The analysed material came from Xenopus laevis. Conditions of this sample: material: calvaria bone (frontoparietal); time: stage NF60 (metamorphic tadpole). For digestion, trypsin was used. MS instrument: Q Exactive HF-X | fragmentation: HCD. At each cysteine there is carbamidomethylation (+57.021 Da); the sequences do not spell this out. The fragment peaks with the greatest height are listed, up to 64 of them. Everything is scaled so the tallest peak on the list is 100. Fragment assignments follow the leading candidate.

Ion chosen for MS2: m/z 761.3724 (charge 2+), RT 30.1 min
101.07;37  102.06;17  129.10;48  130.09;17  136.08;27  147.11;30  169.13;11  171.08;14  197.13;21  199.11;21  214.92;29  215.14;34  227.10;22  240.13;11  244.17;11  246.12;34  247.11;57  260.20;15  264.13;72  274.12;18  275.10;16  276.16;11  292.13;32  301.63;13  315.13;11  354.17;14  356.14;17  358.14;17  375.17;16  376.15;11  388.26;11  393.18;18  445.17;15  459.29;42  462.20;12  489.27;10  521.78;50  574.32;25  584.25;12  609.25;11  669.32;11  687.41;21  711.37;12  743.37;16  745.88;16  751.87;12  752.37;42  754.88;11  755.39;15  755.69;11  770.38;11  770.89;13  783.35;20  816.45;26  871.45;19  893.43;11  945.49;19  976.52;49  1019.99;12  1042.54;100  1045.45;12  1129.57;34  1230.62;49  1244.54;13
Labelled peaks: y1 +K 147.11 | y2 +I 260.20 | y3 +Q 388.26 | y4 +A 459.29 | y5 +D 574.32 | y6 +I 687.41 | y7 +E 816.45 | y8 +E 945.49 | y9 +P 1042.54 | y9^2 521.78 | y10 +S 1129.57 | y11 +T 1230.62 | b2 +QY 292.13 | b3 +T 393.18 | y1-H2O 129.10 | y1-NH3 130.09 | b2-H2O 274.12 | b2-NH3 275.10 | b3-H2O 375.17 | b3-NH3 376.15 | b4-H2O 462.20 | b9-H2O 1045.45 | b11-H2O 1244.54 | a1 101.07 | a2 264.13 | precursor-H2O^2 752.37 | internal-PE-CO 199.11 | internal-PE 227.10 | internal-DAQ 315.13 | internal-PEE 356.14 | internal-PEEID 584.25 | imm E 102.06 | imm Y 136.08
Best match: QYTSPEEIDAQIK
Estimated confidence: confident
Competing matches: none
Mods: none
Formula: C66H104N16O25
Monoisotopic mass: 1520.7359 Da
Mass error: -3.7 ppm
Matched intensity: 62%
Cleavages seen: 11 of 12
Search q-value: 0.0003
Residues whose order the peaks leave open: Q1-Y2